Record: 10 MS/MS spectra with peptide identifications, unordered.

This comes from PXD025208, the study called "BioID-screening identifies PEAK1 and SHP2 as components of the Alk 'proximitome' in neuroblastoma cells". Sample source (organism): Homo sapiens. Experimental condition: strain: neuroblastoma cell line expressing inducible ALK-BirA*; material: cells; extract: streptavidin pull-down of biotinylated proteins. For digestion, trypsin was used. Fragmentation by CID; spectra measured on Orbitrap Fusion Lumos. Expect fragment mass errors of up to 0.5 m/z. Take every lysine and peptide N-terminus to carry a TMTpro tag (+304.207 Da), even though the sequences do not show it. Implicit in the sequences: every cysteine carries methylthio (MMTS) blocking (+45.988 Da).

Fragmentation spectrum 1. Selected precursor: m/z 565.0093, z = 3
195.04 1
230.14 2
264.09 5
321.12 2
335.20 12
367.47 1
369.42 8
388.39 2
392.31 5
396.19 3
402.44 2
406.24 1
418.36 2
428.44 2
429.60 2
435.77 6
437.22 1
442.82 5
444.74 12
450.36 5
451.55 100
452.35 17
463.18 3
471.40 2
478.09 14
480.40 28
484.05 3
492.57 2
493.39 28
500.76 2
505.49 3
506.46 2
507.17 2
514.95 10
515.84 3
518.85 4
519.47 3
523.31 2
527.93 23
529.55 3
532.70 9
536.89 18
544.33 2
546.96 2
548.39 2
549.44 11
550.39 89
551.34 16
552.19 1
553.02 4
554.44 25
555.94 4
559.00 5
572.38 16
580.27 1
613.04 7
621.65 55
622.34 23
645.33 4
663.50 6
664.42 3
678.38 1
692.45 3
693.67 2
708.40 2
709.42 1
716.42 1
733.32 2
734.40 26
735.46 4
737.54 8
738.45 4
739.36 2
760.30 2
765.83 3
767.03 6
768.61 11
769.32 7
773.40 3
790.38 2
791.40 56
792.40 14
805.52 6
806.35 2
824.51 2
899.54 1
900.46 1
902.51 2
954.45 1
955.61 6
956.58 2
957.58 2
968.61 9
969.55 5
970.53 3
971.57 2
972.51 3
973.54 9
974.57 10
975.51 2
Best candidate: SLGTAGPPSAVK (almost certain)
Chemical formula: C63[13C]14H131N15[15N]4O22; Calculated monoisotopic mass: 1692.0067 Da; Order not shown by the fragments: G3-T4
Fragment ions: 392.31 b1, 444.74 b7++, 451.55 y1 or y6++, 480.40 y7++, 493.39 b8++, 505.49 b2, 527.93 b9-H2O++, 536.89 b9++, 550.39 y2, 551.34 y2 M+1, 572.38 b10++, 622.34 b11++, 663.50 b4, 734.40 b5, 735.46 b5 M+1, 791.40 b6, 792.40 b6 M+1, 805.52 y5, 806.35 y5 M+1

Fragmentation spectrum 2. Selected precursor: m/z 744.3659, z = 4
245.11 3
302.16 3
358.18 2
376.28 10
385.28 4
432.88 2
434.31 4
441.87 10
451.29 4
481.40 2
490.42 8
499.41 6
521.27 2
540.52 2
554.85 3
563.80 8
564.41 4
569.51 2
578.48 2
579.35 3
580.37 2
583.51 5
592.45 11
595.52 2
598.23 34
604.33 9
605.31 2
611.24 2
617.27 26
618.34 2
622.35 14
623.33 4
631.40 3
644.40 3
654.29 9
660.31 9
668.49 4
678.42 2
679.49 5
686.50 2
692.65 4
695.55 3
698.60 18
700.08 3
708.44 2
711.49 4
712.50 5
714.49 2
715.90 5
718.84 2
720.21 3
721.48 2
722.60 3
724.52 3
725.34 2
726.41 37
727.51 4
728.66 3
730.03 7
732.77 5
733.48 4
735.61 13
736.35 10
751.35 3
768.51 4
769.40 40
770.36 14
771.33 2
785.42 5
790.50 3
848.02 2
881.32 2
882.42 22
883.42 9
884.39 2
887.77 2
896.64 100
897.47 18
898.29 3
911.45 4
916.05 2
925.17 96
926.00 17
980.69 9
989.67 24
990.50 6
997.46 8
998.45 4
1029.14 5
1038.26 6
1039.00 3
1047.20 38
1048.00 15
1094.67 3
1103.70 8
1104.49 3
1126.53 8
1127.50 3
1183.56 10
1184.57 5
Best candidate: ESTFLDEGPDDEQEVPLREHATR (highly likely)
Chemical formula: C120[13C]7H197N33[15N]2O47; Calculated monoisotopic mass: 2973.4277 Da; Order not shown by the fragments: L5-D6, P9-D10, D11-E12, Q13-V15, P16-R23
Fragment ions: 434.31 b1, 441.87 y7++ or b5++, 490.42 y8++, 521.27 b2, 563.80 b7++, 598.23 y15+++, 604.33 b3-H2O or y10++, 617.27 y16+++, 622.35 b3, 623.33 b3 M+1, 668.49 y11++, 698.60 y18+++ or b10++, 736.35 y19+++, 769.40 y6 or b4, 790.50 y13++, 882.42 y7 or b5, 896.64 y15++, 925.17 y16++, 980.69 y17-H2O++, 989.67 y17++ or b15-H2O++, 997.46 b6, 1047.20 y18++ or b16++, 1103.70 y19++ or b17++, 1126.53 b7, 1127.50 b7 M+1, 1183.56 b8, 1184.57 b8 M+1

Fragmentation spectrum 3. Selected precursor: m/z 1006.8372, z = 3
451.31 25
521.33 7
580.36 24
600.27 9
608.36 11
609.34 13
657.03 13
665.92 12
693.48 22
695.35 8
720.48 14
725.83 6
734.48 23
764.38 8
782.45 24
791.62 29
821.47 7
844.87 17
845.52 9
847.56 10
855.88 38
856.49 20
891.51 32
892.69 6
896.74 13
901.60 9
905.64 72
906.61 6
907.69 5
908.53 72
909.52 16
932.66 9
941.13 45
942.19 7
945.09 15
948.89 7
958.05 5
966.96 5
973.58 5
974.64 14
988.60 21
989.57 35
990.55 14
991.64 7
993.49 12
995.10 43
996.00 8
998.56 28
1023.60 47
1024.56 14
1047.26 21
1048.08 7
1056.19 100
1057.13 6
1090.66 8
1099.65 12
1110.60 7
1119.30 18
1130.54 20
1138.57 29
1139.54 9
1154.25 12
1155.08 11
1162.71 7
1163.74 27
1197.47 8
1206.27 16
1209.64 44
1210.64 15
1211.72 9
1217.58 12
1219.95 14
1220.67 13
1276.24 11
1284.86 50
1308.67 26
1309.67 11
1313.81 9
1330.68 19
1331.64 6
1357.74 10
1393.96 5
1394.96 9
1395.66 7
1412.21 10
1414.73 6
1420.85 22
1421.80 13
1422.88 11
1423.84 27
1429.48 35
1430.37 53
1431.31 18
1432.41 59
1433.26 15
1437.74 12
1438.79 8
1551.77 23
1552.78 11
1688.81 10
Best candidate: SSESSPNHSLHNEVADDSQLEK (almost certain)
Chemical formula: C113[13C]14H202N32[15N]4O48; Calculated monoisotopic mass: 3017.4823 Da; Order not shown by the fragments: S1-E3, P6-N7
Fragment ions: 451.31 y1, 580.36 y2, 608.36 b3, 609.34 b9++, 693.48 y3, 695.35 b4, 734.48 b11++, 764.38 b5-H2O, 782.45 b5 or b12-H2O++, 791.62 b12++, 821.47 y4, 844.87 y12++, 855.88 b13++, 891.51 y5-NH3, 892.69 y5-NH3 M+1, 901.60 y13++, 905.64 b14++, 908.53 y5, 909.52 y5 M+1, 941.13 b15++, 945.09 y14++, 989.57 b16-H2O++, 993.49 b7, 998.56 b16++, 1023.60 y6, 1024.56 y6 M+1, 1056.19 b17++, 1090.66 b18-H2O++, 1099.65 b18++, 1119.30 y17++, 1130.54 b8, 1138.57 y7, 1139.54 y7 M+1, 1162.71 y18++, 1163.74 b19++, 1206.27 y19++, 1209.64 y8, 1210.64 y8 M+1, 1217.58 b9, 1219.95 b20++, 1284.86 b21++, 1308.67 y9, 1309.67 y9 M+1, 1330.68 b10, 1331.64 b10 M+1, 1437.74 y10, 1438.79 y10 M+1, 1551.77 y11, 1552.78 y11 M+1, 1688.81 y12

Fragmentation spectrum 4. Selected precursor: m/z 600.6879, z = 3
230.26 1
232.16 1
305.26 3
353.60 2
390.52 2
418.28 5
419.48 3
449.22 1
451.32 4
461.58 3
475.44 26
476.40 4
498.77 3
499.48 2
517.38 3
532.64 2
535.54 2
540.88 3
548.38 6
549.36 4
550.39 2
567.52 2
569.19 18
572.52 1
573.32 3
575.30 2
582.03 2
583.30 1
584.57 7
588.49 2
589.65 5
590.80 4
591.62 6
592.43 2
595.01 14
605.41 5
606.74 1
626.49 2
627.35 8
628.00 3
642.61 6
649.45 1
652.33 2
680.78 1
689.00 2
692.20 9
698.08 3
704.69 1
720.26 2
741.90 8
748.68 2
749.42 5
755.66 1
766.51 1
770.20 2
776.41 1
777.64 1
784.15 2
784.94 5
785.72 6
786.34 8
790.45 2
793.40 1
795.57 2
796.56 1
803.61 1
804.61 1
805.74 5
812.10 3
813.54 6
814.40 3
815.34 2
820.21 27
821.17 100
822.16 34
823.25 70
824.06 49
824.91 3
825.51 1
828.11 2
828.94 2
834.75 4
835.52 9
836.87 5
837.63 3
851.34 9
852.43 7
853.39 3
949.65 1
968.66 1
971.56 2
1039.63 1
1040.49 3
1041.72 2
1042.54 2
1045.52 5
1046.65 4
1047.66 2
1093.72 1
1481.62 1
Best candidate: LVKPSSSSSGSR (highly likely)
Chemical formula: C64[13C]14H136N18[15N]4O25; Calculated monoisotopic mass: 1799.0398 Da; Order not shown by the fragments: P4-S5, S9-G10
Fragment ions: 418.28 b1, 475.44 b3++, 517.38 b2, 567.52 b5++, 595.01 parent-H2O+++, 642.61 y10++, 692.20 y11++, 698.08 b8++, 770.20 b10++, 813.54 b11++, 851.34 y9

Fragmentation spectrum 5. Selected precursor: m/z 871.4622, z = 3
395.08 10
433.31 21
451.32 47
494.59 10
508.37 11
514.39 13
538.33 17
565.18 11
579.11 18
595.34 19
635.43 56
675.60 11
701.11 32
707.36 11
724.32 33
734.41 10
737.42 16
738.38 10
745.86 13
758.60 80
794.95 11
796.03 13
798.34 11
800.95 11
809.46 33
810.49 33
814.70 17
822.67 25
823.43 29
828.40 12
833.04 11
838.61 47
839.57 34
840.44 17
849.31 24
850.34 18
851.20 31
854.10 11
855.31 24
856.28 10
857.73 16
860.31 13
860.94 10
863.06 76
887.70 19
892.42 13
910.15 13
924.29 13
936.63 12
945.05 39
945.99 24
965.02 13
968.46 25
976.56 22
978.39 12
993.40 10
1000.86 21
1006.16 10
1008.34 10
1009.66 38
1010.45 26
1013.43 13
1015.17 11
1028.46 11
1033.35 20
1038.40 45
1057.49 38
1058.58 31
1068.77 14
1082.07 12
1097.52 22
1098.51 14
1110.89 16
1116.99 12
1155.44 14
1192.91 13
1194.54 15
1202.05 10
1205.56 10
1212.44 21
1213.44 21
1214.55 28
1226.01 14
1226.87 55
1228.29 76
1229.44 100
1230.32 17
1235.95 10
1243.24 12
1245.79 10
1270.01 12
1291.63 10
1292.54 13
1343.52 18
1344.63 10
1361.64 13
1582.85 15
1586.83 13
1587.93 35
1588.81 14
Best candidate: KGAYGALMDEEDEGSK (almost certain)
Chemical formula: C94[13C]21H185N21[15N]6O38S; Calculated monoisotopic mass: 2611.3621 Da; Order not shown by the fragments: A3-A6
Fragment ions: 433.31 y1-H2O or b3++, 451.32 y1, 538.33 y2, 579.11 b6++, 595.34 y3, 635.43 b7++, 701.11 b8++, 707.36 y4-NH3, 724.32 y4, 737.42 b1, 738.38 b1 M+1, 758.60 b9++, 887.70 b11++, 910.15 y14++, 945.05 b12++, 968.46 y6, 1009.66 b13++, 1038.40 b14++, 1097.52 y7, 1098.51 y7 M+1, 1212.44 y8, 1213.44 y8 M+1, 1343.52 y9, 1344.63 y9 M+1

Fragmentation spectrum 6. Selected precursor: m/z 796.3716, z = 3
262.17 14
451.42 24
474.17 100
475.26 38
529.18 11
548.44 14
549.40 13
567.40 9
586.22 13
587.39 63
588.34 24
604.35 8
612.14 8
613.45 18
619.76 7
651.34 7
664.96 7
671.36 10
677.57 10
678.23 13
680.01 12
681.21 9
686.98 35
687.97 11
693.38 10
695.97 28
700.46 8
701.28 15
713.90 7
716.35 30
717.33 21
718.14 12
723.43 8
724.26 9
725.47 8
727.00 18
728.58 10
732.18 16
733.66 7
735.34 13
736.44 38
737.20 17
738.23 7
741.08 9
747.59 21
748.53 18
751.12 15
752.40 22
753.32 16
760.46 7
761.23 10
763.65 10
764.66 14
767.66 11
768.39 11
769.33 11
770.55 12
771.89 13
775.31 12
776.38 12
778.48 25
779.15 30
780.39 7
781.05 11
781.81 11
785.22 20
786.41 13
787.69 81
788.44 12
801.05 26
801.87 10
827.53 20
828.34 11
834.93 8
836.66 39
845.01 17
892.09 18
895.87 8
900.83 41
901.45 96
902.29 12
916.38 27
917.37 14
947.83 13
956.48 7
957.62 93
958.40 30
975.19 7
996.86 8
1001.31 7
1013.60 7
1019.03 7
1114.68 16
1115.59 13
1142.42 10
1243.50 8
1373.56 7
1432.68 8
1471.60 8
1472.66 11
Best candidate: DM[Oxidation]LM[Oxidation]EGTEEVEAELPDSR (almost certain)
Chemical formula: C91[13C]7H160N22[15N]2O40S2; Calculated monoisotopic mass: 2386.0841 Da; Order not shown by the fragments: D1-M2, L3-M4, P15-D16, S17-R18
Fragment ions: 262.17 y2, 474.17 y4, 475.26 y4 M+1, 567.40 b2, 587.39 y5, 588.34 y5 M+1, 686.98 b9++, 716.35 y6 or y13++, 736.44 b10++, 781.05 y14++, 787.69 y7, 801.05 b11++, 827.53 b4 or b12-H2O++, 836.66 b12++, 892.09 b13-H2O++, 900.83 b13++, 916.38 y8, 917.37 y8 M+1, 956.48 b5, 957.62 b14++, 1013.60 b6, 1114.68 b7, 1115.59 b7 M+1, 1243.50 b8, 1471.60 b10

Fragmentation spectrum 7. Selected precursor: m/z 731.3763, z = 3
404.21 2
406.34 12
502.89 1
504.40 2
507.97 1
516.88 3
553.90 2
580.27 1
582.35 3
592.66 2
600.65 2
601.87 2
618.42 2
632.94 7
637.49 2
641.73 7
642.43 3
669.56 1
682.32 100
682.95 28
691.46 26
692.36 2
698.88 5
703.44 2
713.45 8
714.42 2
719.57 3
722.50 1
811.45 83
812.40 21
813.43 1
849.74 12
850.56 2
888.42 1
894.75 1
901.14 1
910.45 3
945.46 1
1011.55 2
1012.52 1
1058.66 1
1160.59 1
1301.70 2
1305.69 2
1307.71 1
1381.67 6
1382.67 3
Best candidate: GNLGLEGSCTVPPNVATGR (almost certain)
Chemical formula: C85[13C]7H155N25[15N]2O30S2; Calculated monoisotopic mass: 2191.1050 Da; Order not shown by the fragments: G1-S8, P12-R19
Fragment ions: 406.34 y8++, 516.88 b8++, 582.35 b9-H2O++, 618.42 a4, 632.94 b10-H2O++, 641.73 b10++, 682.32 b11-H2O++, 691.46 b11++, 811.45 y8, 812.40 y8 M+1, 849.74 y17-H2O++, 910.45 y9, 1011.55 y10, 1012.52 y10 M+1, 1381.67 b11, 1382.67 b11 M+1

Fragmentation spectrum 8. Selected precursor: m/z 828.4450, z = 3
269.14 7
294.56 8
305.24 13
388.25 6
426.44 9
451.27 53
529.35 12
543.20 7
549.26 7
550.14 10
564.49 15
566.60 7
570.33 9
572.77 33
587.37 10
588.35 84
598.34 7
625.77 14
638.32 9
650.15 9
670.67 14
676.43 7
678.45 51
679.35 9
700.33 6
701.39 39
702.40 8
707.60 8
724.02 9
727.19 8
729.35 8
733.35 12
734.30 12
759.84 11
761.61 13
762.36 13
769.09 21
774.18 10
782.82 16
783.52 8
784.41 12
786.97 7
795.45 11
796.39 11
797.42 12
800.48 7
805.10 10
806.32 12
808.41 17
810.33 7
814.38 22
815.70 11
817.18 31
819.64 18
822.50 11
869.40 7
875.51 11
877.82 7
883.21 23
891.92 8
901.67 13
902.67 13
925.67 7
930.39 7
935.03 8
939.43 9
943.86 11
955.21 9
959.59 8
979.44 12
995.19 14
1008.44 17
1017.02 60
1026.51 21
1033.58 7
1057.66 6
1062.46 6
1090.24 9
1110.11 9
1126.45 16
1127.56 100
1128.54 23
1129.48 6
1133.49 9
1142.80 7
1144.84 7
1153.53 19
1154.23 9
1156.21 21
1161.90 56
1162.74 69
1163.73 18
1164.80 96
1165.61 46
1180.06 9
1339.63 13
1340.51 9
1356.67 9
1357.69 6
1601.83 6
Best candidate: NMQFSNTPDSGVSLLHK (almost certain)
Chemical formula: C96[13C]14H177N25[15N]4O33S; Calculated monoisotopic mass: 2482.3135 Da; Order not shown by the fragments: N1-M2, F4-N6, P8-D9, G11-V12
Fragment ions: 451.27 y1, 529.35 y7++, 550.14 b2, 570.33 y2-H2O, 572.77 y8++, 588.35 y2, 678.45 b3, 679.35 b3 M+1, 701.39 y3, 702.40 y3 M+1, 729.35 y11++, 733.35 b11-H2O++, 782.82 b12-H2O++, 797.42 a4 or y4-NH3, 808.41 b4-NH3, 814.38 y4, 822.50 parent-H2O+++, 891.92 b14++, 901.67 y5, 939.43 b15-H2O++, 1017.02 b16++, 1026.51 b6, 1057.66 y7, 1127.56 b7, 1128.54 b7 M+1, 1144.84 y8, 1339.63 b9, 1340.51 b9 M+1, 1356.67 y10, 1357.69 y10 M+1

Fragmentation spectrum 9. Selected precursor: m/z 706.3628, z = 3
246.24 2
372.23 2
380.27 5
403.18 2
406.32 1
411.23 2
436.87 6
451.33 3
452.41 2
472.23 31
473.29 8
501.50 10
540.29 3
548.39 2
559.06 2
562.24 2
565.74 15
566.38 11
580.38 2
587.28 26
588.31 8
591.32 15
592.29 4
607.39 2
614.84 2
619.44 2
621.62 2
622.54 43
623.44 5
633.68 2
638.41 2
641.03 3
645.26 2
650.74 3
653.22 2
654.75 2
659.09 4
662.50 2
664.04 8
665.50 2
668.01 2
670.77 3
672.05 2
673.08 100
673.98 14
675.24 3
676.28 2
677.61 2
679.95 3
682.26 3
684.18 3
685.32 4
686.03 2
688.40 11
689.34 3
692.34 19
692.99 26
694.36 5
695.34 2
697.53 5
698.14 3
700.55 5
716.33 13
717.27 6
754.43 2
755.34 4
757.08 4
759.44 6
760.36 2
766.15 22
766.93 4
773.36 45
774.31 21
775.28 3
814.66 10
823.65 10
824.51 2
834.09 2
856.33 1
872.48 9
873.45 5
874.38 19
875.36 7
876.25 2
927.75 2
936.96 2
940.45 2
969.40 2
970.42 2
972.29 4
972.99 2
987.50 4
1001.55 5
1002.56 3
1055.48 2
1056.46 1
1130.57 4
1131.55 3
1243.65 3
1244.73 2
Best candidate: TGQPALEELTGEDPEAR (almost certain)
Chemical formula: C83[13C]7H146N22[15N]2O34; Calculated monoisotopic mass: 2116.0609 Da; Order not shown by the fragments: T1-Q3, P14-E15, A16-R17
Fragment ions: 246.24 y2, 472.23 y4, 473.29 y4 M+1, 501.50 b7++, 565.74 b8++, 587.28 y5, 588.31 y5 M+1, 591.32 b3, 592.29 b3 M+1, 622.54 b9++, 664.04 b10-H2O++, 673.08 b10++, 679.95 y12++, 688.40 b4, 689.34 b4 M+1, 692.34 b11-H2O++, 716.33 y6, 717.27 y6 M+1, 759.44 b5, 760.36 b5 M+1, 766.15 b12++, 773.36 y7, 774.31 y7 M+1, 814.66 b13-H2O++, 823.65 b13++, 872.48 b6, 873.45 b6 M+1, 874.38 y8, 875.36 y8 M+1, 987.50 y9, 1001.55 b7, 1002.56 b7 M+1, 1130.57 b8, 1131.55 b8 M+1, 1243.65 b9, 1244.73 b9 M+1

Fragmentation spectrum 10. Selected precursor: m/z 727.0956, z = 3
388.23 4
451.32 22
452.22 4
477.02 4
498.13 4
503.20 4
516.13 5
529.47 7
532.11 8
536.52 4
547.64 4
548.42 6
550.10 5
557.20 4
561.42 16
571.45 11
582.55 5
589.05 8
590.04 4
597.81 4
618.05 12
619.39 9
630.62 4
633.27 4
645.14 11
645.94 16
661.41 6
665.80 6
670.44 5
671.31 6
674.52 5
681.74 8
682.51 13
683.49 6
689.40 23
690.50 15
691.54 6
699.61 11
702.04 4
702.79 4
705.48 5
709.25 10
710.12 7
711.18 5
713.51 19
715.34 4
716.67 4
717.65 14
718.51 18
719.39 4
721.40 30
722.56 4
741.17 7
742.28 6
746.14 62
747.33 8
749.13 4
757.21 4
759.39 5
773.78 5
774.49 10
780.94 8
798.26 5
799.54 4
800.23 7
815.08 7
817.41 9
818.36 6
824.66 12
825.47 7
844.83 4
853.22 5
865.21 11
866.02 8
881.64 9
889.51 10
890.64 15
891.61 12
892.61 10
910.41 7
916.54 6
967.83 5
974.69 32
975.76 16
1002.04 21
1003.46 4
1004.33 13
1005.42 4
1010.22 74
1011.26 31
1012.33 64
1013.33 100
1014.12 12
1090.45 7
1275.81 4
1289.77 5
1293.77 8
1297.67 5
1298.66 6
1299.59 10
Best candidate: GLVDKLQALTGNEGR (almost certain)
Chemical formula: C82[13C]14H165N23[15N]4O29; Calculated monoisotopic mass: 2178.2618 Da; Order not shown by the fragments: G1-D4, G11-E13, G14-R15
Fragment ions: 532.11 y5, 561.42 b5++, 618.05 b6++, 633.27 y6, 681.74 b7++, 689.40 b4, 717.65 b8++, 721.40 parent-H2O+++, 746.14 y11++, 774.49 b9++, 817.41 y8, 824.66 b10++, 974.69 b13++